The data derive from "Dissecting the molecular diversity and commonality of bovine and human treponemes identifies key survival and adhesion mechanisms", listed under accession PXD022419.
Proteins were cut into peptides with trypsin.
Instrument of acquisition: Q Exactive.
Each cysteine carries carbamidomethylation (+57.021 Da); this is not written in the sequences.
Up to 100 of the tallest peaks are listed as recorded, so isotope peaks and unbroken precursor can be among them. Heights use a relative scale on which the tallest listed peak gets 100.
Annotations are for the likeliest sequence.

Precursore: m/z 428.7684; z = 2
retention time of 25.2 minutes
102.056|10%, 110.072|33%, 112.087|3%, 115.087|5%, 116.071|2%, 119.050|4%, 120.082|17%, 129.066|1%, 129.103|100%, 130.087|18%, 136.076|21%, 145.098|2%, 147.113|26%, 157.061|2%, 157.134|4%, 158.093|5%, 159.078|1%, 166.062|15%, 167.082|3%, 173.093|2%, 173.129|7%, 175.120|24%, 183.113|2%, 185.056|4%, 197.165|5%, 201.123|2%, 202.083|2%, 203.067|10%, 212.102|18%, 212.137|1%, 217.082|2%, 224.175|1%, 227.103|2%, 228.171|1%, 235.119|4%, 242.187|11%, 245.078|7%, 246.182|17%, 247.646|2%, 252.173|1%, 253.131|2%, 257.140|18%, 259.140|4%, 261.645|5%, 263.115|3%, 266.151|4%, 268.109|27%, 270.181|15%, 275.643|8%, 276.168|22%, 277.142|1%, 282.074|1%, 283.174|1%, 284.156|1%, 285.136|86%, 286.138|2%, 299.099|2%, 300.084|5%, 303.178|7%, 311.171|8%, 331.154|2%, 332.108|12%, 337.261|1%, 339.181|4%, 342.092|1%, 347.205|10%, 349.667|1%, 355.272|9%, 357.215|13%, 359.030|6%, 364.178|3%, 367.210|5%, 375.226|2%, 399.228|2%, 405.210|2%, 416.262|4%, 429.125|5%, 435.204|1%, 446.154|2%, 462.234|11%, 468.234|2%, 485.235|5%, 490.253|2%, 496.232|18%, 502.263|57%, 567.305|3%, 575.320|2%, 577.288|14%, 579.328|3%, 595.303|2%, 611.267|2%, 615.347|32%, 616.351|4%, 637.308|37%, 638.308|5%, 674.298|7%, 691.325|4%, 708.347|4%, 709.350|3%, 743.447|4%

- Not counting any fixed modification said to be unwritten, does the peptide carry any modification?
  No modification to report.

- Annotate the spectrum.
  175.120 [y1 +R], 276.168 [y2 +T], 405.210 [y3 +E], 502.263 [y4 +P], 615.347 [y5 +I], 743.447 [y6 +K], 242.187 [b2 +IK], 355.272 [b3 +I], 158.093 [y1-NH3], 259.140 [y2-NH3], 485.235 [y4-NH3], 224.175 [b2-H2O], 337.261 [b3-H2O], 102.056 [imm E], 112.087 [imm R-NH3], 616.351 [y5 isotope]

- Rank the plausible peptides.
  #1 IKIPETR, probability 99%
Further peaks fit a co-eluting peptide: FHPNVNSDEVK, charge 3, m/z 429.21; its peaks: 147.113 [y1], 246.182 [y2], 285.136 [b2], 375.226 [y3], 490.253 [y4], 496.232 [b4], 577.288 [y5], 595.303 [b5], 691.325 [y6]